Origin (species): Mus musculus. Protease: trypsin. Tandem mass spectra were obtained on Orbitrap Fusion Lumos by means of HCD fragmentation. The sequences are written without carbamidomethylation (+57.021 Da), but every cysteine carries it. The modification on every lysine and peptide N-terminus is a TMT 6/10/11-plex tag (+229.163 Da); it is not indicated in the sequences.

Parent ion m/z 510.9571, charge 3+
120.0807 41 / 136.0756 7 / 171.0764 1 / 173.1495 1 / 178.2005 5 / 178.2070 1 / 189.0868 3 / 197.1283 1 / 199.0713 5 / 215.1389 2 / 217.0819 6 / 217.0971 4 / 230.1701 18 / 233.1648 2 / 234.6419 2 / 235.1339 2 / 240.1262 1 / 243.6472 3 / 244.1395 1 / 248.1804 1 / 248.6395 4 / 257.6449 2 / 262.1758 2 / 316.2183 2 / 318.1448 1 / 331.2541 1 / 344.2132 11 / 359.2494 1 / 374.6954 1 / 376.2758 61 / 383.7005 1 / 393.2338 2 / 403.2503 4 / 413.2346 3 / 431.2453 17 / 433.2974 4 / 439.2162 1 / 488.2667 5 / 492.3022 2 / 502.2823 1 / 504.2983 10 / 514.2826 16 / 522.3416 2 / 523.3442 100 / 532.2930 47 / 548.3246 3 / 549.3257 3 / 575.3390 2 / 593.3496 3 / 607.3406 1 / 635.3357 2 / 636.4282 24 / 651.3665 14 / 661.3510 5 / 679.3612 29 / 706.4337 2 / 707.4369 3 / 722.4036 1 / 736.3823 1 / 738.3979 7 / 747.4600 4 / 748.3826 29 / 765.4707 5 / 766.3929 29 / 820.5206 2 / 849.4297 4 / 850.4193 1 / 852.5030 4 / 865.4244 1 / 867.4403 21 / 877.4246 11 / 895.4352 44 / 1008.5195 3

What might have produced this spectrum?
NSTFSELFK
Match probability: 99%
Alternatives: -

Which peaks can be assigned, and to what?
imm. F 120.0807
int. ST-H2O 171.0764
int. ST 189.0868
int. SE-H2O 199.0713
int. SE 217.0819
whole tag 230.1701
y2(2+) 262.1758
a1 316.2183
b1 344.2132
y1-NH3 359.2494
y1 376.2758
a2 403.2503
b2-H2O 413.2346
b2 431.2453
a3 504.2983
b3-H2O 514.2826
y2 523.3442
b3 532.2930
y3 636.4282
a4 651.3665
b4-H2O 661.3510
b4 679.3612
a5 738.3979
y4-H2O 747.4600
b5-H2O 748.3826
y4 765.4707
b5 766.3929
y5 852.5030
a6 867.4403
b6-H2O 877.4246
b6 895.4352
b7 1008.5195

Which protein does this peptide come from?
Transketolase (Tkt, P40142), residues 344 to 352; number of other genes with the same peptide: 1.

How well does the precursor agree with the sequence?
We calculate m/z 510.9571, so the error is 0.0 ppm.

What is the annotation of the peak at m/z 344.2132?
Ion b1 is the peak at m/z 344.2132: the first residue (N), charge 1+.